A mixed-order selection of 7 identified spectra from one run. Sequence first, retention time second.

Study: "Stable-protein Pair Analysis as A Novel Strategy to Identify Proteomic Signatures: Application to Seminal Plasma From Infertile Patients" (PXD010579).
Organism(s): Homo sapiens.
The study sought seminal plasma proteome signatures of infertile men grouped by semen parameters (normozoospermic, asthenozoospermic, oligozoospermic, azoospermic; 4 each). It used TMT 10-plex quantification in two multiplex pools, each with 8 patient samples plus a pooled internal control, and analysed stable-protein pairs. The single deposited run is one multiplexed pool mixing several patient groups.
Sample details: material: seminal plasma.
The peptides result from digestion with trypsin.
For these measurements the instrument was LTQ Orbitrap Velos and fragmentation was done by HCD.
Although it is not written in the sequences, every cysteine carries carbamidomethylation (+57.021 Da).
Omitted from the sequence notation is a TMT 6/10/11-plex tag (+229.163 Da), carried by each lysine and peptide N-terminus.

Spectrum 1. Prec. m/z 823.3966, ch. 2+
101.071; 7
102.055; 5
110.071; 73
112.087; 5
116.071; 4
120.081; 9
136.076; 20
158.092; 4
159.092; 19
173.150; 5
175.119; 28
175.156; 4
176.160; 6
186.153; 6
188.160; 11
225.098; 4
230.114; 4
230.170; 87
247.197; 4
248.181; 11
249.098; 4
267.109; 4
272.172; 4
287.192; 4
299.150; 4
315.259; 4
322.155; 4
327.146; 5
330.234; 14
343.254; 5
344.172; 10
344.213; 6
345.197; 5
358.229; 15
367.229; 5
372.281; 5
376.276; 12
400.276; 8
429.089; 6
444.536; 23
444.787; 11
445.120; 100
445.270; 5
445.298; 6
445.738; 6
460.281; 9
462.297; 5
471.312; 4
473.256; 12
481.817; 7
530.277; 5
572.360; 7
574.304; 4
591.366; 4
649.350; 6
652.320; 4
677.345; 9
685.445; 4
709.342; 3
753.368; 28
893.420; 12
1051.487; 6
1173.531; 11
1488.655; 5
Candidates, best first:
- QDGFTDTGAYWR (99%)
Explained peaks:
ion	m/z
immonium Q	101.071
immonium R-NH3	112.087
immonium F	120.081
immonium Y	136.076
y1-NH3	158.092
immonium W	159.092
y1	175.119
internal TGA	230.114
cleaved tag	230.170
a1	330.234
y2-NH3	344.172
b1	358.229
b2	473.256
b3	530.277
a4	649.350
y5	652.320
b4	677.345
y6	753.368
b6	893.420
b8	1051.487
y10	1173.531
Eluted at 139.1 min

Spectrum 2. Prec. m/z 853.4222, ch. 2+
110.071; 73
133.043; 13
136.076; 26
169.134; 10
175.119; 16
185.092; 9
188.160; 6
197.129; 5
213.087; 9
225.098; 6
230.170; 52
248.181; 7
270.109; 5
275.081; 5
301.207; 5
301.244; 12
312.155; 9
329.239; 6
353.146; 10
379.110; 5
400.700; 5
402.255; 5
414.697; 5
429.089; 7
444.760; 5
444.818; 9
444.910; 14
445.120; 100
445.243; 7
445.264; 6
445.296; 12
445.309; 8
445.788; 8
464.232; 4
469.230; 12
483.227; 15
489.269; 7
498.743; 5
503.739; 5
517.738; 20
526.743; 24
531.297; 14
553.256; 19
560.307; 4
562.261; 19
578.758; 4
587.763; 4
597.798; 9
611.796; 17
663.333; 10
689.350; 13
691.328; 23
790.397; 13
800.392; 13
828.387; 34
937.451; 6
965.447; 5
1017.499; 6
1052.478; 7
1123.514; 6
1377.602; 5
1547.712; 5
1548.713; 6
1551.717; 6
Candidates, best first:
- VCAETHCSMLLR (99%)
Explained peaks:
ion	m/z
immonium H	110.071
immonium C(cam)	133.043
y1	175.119
cleaved tag	230.170
a1	301.244
b1	329.239
internal CSM	379.110
b6++	464.232
b2	489.269
b3	560.307
b8-H2O++	578.758
b8++	587.763
b4	689.350
b5	790.397
y8	1017.499
y11	1377.602
Eluted at 95.1 min

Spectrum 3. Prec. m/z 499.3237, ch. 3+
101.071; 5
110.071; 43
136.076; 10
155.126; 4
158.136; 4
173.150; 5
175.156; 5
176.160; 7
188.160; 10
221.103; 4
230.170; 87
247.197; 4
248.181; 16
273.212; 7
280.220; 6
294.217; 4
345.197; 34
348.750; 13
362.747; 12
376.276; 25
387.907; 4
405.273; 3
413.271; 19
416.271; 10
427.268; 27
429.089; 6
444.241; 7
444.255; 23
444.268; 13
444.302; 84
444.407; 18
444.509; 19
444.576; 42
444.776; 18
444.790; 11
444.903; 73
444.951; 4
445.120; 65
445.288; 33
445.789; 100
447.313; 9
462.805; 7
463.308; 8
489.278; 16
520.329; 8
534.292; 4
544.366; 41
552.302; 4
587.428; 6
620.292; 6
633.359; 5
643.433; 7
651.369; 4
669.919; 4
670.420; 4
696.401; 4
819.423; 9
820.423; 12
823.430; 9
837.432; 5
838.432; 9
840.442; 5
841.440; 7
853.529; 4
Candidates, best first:
- KHEVPAK (99%)
Explained peaks:
ion	m/z
immonium H	110.071
cleaved tag	230.170
b1++	294.217
b2++	362.747
y1	376.276
b3++	427.268
y2	447.313
y3	544.366
b1	587.428
y4	643.433
b3	853.529
Eluted at 37.3 min

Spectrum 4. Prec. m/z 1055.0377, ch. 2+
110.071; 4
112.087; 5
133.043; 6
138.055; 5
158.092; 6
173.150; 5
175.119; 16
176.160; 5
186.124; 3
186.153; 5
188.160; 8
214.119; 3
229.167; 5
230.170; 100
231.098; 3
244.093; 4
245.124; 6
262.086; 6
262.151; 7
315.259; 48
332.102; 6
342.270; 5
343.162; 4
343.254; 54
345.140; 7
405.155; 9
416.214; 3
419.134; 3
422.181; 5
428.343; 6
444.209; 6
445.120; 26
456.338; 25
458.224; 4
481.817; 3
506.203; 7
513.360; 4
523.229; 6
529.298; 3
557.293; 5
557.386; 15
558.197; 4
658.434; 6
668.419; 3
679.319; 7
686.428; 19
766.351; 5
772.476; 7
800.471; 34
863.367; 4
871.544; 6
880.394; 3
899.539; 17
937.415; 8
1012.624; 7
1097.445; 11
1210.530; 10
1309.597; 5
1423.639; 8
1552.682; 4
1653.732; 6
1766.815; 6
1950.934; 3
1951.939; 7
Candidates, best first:
- ILTENVICGNSGVTCSR (99%)
Explained peaks:
ion	m/z
immonium R-NH3	112.087
immonium C(cam)	133.043
y1-NH3	158.092
y1	175.119
internal NV-CO	186.124
internal NV	214.119
cleaved tag	230.170
internal TE	231.098
internal EN	244.093
y2-NH3	245.124
internal TC	262.086
y2	262.151
a1	315.259
internal CGN	332.102
internal ENV	343.162
b1	343.254
internal TEN	345.140
y3-NH3	405.155
internal CGNS	419.134
y3	422.181
a2	428.343
internal TENV	444.209
b2	456.338
internal LTEN	458.224
y4-NH3	506.203
y4	523.229
b3	557.386
a4	658.434
b4-H2O	668.419
y6	679.319
b4	686.428
y7	766.351
a5	772.476
b5	800.471
y8-NH3	863.367
a6	871.544
y8	880.394
b6	899.539
y9	937.415
b7	1012.624
y10	1097.445
y11	1210.530
y12	1309.597
y13	1423.639
y14	1552.682
y15	1653.732
y16	1766.815
Eluted at 142.0 min

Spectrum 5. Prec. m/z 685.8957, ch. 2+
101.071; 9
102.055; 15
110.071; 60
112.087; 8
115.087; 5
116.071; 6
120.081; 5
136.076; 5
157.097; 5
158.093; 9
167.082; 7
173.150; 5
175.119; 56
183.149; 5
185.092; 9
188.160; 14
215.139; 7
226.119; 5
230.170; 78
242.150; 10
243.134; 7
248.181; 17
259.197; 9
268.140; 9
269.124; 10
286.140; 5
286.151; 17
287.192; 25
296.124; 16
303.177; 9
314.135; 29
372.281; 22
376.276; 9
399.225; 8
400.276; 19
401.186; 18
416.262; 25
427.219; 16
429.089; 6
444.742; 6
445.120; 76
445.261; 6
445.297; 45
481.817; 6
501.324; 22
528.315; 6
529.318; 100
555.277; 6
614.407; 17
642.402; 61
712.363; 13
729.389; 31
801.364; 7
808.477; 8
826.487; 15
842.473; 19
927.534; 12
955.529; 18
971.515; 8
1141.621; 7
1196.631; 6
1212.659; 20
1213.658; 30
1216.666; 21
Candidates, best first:
- GLELPSEIQR (99%)
Explained peaks:
ion	m/z
immonium Q	101.071
immonium E	102.055
immonium R-NH3	112.087
internal PS-CO	157.097
y1-NH3	158.093
internal PS-H2O	167.082
y1	175.119
internal PS	185.092
internal LE-CO	215.139
cleaved tag	230.170
internal IQ	242.150
internal LE	243.134
a1	259.197
y2-NH3	286.151
b1	287.192
internal PSE-H2O	296.124
y2	303.177
internal PSE	314.135
a2	372.281
b2	400.276
y3	416.262
internal ELPS	427.219
a3	501.324
b3	529.318
internal PSEIQ	555.277
a4	614.407
b4	642.402
y6-NH3	712.363
y6	729.389
b6-H2O	808.477
b6	826.487
y7	842.473
a7	927.534
b7	955.529
y8	971.515
Eluted at 132.7 min

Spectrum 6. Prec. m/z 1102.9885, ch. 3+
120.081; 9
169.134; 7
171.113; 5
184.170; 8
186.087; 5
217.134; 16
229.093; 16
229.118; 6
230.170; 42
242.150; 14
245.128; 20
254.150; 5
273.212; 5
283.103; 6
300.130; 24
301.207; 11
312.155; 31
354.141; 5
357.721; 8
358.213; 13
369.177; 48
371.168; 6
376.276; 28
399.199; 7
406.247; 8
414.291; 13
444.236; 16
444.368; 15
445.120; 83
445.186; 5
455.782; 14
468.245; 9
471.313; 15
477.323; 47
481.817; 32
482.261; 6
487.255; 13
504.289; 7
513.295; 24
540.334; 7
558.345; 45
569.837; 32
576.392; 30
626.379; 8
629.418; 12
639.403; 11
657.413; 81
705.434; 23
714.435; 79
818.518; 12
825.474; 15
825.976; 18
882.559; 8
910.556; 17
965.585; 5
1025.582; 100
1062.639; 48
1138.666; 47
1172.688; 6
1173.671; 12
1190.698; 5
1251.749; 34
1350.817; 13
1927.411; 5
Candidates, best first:
- ALGSVGPVDLLVNNAAVALLQPFLEVTK (99%)
Explained peaks:
ion	m/z
immonium F	120.081
internal LG	171.113
internal NA	186.087
internal PF-CO	217.134
internal NN	229.093
internal DL	229.118
cleaved tag	230.170
internal LQ	242.150
internal PF	245.128
internal VGP	254.150
a1	273.212
internal NNA	300.130
b1	301.207
internal PVD	312.155
internal PFL	358.213
internal GPVD	369.177
internal NNAA	371.168
y1	376.276
internal VNNA	399.199
b2	414.291
b3	471.313
y2	477.323
internal PFLE	487.255
b4-H2O	540.334
b4	558.345
y3	576.392
a5	629.418
b5-H2O	639.403
b5	657.413
y4	705.434
b6	714.435
y5	818.518
a8	882.559
b8	910.556
y6	965.585
b9	1025.582
y7	1062.639
b10	1138.666
y8-H2O	1172.688
y8-NH3	1173.671
y8	1190.698
b11	1251.749
b12	1350.817
Eluted at 306.0 min

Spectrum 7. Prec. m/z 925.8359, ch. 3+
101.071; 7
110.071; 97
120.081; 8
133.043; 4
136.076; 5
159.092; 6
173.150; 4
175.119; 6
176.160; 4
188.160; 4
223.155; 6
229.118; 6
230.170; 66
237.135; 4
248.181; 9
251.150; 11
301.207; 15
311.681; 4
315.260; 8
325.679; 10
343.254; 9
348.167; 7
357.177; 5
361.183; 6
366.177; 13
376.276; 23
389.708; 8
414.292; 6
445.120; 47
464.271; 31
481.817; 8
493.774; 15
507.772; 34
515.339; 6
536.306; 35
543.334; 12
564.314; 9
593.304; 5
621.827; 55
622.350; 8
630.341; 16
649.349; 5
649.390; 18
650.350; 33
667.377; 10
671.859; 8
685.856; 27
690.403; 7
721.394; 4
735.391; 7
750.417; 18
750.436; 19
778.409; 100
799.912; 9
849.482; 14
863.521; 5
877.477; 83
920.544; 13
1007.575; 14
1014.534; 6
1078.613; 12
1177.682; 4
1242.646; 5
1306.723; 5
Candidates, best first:
- AYWQVHLDQVEVASGLTLCK (99%)
Explained peaks:
ion	m/z
immonium Q	101.071
immonium H	110.071
immonium C(cam)	133.043
immonium Y	136.076
immonium W	159.092
internal HL-CO	223.155
internal LD	229.118
cleaved tag	230.170
internal VH	237.135
internal HL	251.150
b1	301.207
internal LDQ	357.177
internal HLD	366.177
y1	376.276
b2	464.271
b6++	507.772
y2	536.306
b7++	564.314
b8++	621.827
a3	622.350
y3	649.390
b3	650.350
b9++	685.856
b10++	735.391
a4	750.417
y4	750.436
b4	778.409
b11++	799.912
a5	849.482
y5	863.521
b5	877.477
y6	920.544
y7	1007.575
b6	1014.534
y8	1078.613
y9	1177.682
b8	1242.646
y10	1306.723
Eluted at 206.1 min